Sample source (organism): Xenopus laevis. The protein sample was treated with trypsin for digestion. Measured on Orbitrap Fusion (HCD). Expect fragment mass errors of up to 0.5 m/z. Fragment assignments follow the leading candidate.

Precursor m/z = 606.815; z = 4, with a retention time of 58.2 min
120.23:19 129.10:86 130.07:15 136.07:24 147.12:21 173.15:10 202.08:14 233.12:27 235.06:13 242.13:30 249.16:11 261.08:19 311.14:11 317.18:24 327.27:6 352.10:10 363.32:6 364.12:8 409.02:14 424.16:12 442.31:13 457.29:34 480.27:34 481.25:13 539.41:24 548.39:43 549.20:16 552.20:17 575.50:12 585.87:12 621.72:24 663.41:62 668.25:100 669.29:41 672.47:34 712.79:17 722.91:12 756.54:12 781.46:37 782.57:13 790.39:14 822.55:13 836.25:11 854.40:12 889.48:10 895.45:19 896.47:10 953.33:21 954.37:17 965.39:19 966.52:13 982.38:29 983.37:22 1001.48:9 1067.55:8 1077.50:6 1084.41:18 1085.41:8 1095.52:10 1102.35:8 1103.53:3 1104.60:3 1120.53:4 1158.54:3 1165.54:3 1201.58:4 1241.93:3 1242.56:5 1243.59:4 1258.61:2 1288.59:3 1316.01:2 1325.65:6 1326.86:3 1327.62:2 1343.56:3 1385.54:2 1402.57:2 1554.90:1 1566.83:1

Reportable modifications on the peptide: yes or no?
No, there is none to report.

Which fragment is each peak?
| m/z | ion |
|---|---|
| 147.12 | y1 +K |
| 317.18 | y3 +GI |
| 480.27 | y4 +Y |
| 668.25 | y6 +GM |
| 781.46 | y7 +L |
| 895.45 | y8 +N |
| 982.38 | y9 +S |
| 242.13 | b2 +LK |
| 1095.52 | b10 |
| 548.39 | b10^2+ |
| 1242.56 | b11 +F |
| 621.72 | b11^2+ |
| 1343.56 | b12 +T |
| 672.47 | b12^2+ |
| 822.55 | b15^2+ +VSN |
| 129.10 | y1-18 |
| 965.39 | y9-17 |
| 1165.54 | y11-17 |
| 1077.50 | b10-18 |
| 1325.65 | b12-18 |
| 663.41 | b12-18^2+ |
| 712.79 | b13-18^2+ |
| 756.54 | b14-18^2+ |
| 311.14 | a3 |
| 1067.55 | a10 |
| 136.07 | Y immonium |
| 481.25 | y4 M+1 |
| 669.29 | y6 M+1 |
| 782.57 | y7 M+1 |
| 896.47 | y8 M+1 |
| 966.52 | y9-17 M+1 |
| 983.37 | y9 M+1 |
| 1243.59 | b11 M+1 |

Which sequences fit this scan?
LKPHEFQGGTFTVSNLGMYGIK
Conf.: 99%

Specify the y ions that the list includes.
y1, y3, y4, y6, y7, y8 and y9.

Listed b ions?
b2, b10, b11, b12 and b15.